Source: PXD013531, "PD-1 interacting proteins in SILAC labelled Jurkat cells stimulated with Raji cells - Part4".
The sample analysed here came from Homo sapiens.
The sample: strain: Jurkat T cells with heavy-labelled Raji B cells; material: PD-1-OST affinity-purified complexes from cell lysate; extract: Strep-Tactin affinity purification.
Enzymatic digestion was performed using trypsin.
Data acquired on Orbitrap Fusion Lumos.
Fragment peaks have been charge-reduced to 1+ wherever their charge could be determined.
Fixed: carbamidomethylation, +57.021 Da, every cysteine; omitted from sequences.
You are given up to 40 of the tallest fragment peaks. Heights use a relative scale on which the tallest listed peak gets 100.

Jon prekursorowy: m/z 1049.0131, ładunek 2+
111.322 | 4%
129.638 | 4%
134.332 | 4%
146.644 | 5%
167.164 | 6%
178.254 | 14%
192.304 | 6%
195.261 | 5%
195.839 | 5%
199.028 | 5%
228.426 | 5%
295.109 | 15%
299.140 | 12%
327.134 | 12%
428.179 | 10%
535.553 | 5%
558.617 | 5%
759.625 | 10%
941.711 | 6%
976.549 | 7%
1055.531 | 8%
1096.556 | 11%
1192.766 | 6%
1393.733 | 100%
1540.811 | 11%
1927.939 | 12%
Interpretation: YYTEFPTVLDITAEDPSK(+8) [fair]
Fragment ions: [(299.140, "a2"), (327.134, "b2"), (428.179, "b3"), (1096.556, "y10"), (1393.733, "y13"), (1540.811, "y14")]